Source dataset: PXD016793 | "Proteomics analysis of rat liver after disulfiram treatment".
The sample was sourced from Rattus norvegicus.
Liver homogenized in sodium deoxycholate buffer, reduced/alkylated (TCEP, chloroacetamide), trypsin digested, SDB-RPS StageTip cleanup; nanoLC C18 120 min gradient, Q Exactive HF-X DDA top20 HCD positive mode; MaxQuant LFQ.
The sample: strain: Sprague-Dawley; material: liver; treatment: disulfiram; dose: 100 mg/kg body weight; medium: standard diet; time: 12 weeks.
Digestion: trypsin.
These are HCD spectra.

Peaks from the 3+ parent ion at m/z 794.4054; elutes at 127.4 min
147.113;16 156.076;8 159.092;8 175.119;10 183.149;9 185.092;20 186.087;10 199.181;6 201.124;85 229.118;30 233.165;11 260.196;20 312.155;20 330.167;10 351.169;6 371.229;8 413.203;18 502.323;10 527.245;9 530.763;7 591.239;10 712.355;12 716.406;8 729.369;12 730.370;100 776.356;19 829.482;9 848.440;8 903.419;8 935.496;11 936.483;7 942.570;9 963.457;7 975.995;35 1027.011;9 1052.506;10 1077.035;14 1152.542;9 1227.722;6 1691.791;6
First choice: DLTTPYIRDEELSC[+57.0215]SVLELK, 90%
Protein's organism: Rattus norvegicus
Neutral mass: 2380.194 Da
Order taken from the database: D1-L2, P5-L12, C14-V16, L17-E18
Peak assignments: y1 (147.113); a2 (201.124); b2 (229.118); y2 (260.196); b3-H2O (312.155); b3 (330.167); y3-H2O (371.229); b4-H2O (413.203); y4 (502.323); y7 (848.440); y8 (935.496); y16(2+) (975.995); b18-H2O(2+) (1052.506); y18(2+) (1077.035)